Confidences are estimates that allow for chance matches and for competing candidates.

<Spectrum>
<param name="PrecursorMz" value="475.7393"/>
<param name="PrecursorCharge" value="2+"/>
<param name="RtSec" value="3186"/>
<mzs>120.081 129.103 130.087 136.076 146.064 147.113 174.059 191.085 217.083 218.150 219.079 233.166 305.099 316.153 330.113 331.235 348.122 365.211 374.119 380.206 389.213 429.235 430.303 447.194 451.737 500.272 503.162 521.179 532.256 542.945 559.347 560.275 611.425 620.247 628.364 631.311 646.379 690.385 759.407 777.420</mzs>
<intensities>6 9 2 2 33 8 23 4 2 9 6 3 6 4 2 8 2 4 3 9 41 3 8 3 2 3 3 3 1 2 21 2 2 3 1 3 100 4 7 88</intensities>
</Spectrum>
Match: (ac)-MMSEVLAK
Estimated probability: 99%
Modifications: acetylation on the N-terminus; Intensity explained: 92%; Bonds covered: 7 of 7; Source protein: Signal-transducing adaptor protein 2 (STAP2, Q9UGK3); Measured neutral mass: 949.464 Da; Residues the ladder does not order: none
Fragment annotation: 646.38 (y6) | 777.42 (y7) | 389.21 (y7++) | 146.06 (a1) | 174.06 (b1) | 559.35 (y5) | 380.21 (y7-H2O++) | 218.15 (y2) | 129.10 (y1-H2O) | 331.24 (y3) | 430.30 (y4) | 147.11 (y1) | 759.41 (y7-H2O) | 219.08 (internal MS) | 305.10 (b2) | 316.15 (internal SEV) | 191.09 (internal MS-CO) | 503.16 (b4-H2O) | 521.18 (b4) | 447.19 (internal MSEV) | 620.25 (b5) | 374.12 (b3-H2O) | 429.24 (internal SEVL) | 217.08 (internal SE) | 348.12 (internal MSE) | 130.09 (y1-NH3) | 330.11 (internal MSE-H2O) | 628.36 (y6-H2O)

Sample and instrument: Biological source: Homo sapiens. Fragment ions were generated by HCD.